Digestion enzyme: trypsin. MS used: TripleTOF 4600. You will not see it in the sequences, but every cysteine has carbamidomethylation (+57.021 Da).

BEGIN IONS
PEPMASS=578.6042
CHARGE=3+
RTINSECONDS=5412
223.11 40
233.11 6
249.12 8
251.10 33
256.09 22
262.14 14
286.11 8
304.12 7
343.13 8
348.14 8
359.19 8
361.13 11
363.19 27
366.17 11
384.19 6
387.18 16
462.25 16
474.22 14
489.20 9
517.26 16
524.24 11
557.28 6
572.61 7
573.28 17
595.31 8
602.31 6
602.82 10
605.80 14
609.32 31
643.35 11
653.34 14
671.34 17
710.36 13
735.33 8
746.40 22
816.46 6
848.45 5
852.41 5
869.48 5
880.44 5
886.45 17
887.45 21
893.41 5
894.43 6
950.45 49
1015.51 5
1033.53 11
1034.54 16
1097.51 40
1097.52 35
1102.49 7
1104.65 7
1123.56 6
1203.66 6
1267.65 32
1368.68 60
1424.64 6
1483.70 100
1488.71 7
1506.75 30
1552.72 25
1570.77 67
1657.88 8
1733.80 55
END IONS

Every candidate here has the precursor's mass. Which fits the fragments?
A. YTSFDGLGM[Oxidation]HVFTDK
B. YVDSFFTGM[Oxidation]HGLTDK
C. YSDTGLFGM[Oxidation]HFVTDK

C fits best. Matched b and y ions per candidate: 6 for A, 2 for B and 11 for C.

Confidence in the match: 99%
Ion assignments:
mz,ion
262.14,y2+
363.19,y3+
462.25,y4+
609.32,y5+
893.41,y7+
950.45,y8+
1097.51,y9+
605.80,y10++
1368.68,y12+
1483.70,y13+
524.24,y14+++
251.10,b2+
1552.72,y14-H2O+
223.11,a2+
361.13,internal-SDTG
387.18,internal-DTGL